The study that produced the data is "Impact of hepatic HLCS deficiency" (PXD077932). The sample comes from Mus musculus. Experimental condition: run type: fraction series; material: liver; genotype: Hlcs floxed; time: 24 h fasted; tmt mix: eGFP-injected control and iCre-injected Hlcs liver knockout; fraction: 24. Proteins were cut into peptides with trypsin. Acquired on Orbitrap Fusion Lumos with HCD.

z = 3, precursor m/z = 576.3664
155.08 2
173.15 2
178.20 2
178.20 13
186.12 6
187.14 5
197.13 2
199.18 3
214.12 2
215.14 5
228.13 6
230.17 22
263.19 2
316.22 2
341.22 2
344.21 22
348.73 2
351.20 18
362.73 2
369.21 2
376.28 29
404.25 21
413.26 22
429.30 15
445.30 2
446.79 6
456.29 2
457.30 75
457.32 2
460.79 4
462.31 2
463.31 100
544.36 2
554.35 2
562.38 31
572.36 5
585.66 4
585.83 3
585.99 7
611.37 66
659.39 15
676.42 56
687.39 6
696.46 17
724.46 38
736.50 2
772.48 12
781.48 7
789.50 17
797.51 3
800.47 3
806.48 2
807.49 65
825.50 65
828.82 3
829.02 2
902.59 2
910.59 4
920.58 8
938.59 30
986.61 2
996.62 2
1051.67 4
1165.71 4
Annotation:
376.28,y1 +K[TMT6plex]
463.31,y2 +S
562.38,y3 +V
676.42,y4 +N
789.50,y5 +L
902.59,y6 +L
344.21,b1 +[TMT6plex]-N
457.30,b2 +I
554.35,b3 +P
611.37,b4 +G
724.46,b5 +I
825.50,b6 +T
938.59,b7 +L
1051.67,b8 +L
1165.71,b9 +N
445.30,y2-H2O
544.36,y3-H2O
659.39,y4-NH3
772.48,y5-NH3
986.61,y7-NH3
807.49,b6-H2O
920.58,b7-H2O
316.22,a1
429.30,a2
696.46,a5
797.51,a6
910.59,a7
155.08,int PG
186.12,int NV-CO
187.14,int IT-CO
197.13,int IT-H2O
214.12,int NV
215.14,int IT
228.13,int LN
341.22,int LLN
369.21,int PGIT
230.17,whole tag
Match: [TMT6plex]-NIPGITLLNVSK[TMT6plex] (high, 99%)
Modifications: a TMT 6/10/11-plex tag on the N-terminus and a TMT 6/10/11-plex tag on K12
Elemental formula: C73[13C]8H141N17[15N]2O21
Precursor mass error: +0.9 ppm
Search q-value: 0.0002
Species: Mus musculus
Neutral mass: 1726.077 Da